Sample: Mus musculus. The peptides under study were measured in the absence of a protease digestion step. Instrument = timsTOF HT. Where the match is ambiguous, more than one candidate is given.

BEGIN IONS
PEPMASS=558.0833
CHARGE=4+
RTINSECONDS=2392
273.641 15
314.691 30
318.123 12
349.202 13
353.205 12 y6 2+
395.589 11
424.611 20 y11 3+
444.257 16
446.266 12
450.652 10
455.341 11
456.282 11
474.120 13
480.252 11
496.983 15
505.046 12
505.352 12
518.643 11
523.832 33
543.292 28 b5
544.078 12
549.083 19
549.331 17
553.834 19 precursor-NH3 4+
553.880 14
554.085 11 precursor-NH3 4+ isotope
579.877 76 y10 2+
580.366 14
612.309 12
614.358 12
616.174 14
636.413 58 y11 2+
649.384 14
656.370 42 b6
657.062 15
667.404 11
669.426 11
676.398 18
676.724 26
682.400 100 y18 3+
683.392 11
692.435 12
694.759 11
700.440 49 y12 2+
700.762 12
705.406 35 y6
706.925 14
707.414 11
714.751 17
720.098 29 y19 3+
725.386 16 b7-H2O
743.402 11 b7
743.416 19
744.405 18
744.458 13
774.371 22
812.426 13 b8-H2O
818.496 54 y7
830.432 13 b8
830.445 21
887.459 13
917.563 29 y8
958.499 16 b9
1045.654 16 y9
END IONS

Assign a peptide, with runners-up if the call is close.
1. AISRDLSSQLLKVLGTRKLM (confidence 99%)